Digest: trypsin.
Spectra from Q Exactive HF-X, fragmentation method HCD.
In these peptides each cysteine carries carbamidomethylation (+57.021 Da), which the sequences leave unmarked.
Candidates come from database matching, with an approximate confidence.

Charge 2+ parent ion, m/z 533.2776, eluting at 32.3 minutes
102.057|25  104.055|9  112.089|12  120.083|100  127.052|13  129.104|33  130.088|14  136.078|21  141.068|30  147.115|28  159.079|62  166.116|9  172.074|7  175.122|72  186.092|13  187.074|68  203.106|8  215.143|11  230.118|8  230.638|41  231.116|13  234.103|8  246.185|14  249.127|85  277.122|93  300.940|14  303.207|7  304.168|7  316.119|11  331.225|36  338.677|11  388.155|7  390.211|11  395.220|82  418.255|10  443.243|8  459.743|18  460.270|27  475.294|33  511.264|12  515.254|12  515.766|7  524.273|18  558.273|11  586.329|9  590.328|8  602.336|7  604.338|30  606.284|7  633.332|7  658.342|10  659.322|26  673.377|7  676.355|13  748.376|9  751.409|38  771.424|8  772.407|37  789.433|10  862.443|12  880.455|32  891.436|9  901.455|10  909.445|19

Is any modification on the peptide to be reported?
No.

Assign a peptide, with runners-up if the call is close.
  FELTDERR (prob. 0.99)

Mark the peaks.
imm(E) 102.057, imm(R-17) 112.089, imm(F) 120.083, y1 175.122, internal-LT 215.143, a2 249.127, b2 277.122, y2 331.225, y5^2 338.677, b3 390.211, y6^2 395.220, y3-17 443.243, y7^2 459.743, y3 460.270, precursor-18^2 524.273, y4-17 558.273, b5 606.284, y5-18 658.342, y5-17 659.322, y6-18 771.424, y6-17 772.407, y6 789.433, b7 891.436, y7-17 901.455
Likely co-fragmented peptide: GEEFETQVK/2 at m/z 533.76, with y1 147.115, b2 187.074, y2 246.185, b3 316.119, y4 475.294, y5 604.338, y6 751.409, y7 880.455